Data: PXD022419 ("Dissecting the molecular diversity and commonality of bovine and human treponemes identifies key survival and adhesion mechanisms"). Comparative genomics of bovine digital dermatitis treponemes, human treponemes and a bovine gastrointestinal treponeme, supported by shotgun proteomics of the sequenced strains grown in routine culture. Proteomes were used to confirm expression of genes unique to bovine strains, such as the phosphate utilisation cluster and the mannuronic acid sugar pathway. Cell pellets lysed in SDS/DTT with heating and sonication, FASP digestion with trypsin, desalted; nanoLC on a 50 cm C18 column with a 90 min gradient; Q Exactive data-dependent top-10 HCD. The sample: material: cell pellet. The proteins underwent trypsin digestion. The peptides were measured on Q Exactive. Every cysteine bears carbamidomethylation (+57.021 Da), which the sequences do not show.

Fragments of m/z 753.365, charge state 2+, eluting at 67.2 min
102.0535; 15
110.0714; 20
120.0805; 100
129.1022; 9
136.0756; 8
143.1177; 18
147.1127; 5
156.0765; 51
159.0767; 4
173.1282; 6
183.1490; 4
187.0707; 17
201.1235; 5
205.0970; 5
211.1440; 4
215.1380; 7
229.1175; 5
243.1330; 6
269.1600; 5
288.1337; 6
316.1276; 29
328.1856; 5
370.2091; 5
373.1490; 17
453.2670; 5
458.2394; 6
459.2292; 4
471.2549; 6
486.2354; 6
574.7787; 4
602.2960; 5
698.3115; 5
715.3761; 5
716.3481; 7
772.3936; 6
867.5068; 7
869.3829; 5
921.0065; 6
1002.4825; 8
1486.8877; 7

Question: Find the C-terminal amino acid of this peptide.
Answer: Histidine, i.e. H.

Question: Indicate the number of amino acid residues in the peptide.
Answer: A total of 14 residues.

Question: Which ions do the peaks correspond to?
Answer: y1 156.0765, y2 269.1600, y3 370.2091, y4 471.2549, y5 602.2960, y6 715.3761, y7 772.3936, y9 1002.4825, b2 187.0707, b3-H2O 316.1276, b4-H2O 373.1490, b5-H2O 486.2354, a1 102.0535, a2 159.0767, GF internal 205.0970, TI internal 215.1380, IE internal 243.1330, immonium H 110.0714, immonium F 120.0805

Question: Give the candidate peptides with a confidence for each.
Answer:
1) EGFGIETGLMTTIH	0.99

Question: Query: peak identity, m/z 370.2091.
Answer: The peak at m/z 370.2091 is the ion y3, which here means the last 3 residues (TIH), charge 1+.

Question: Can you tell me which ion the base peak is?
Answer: That peak, m/z 120.0805, is immonium F: the immonium ion of phenylalanine.

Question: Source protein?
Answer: Glyceraldehyde-3-phosphate dehydrogenase (gapA, A0A0B7GZA6, Treponema phagedenis), residues 178 to 191; it is shared, with other genes numbering 3.

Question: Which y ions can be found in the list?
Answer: y1, y2, y3, y4, y5, y6, y7 and y9.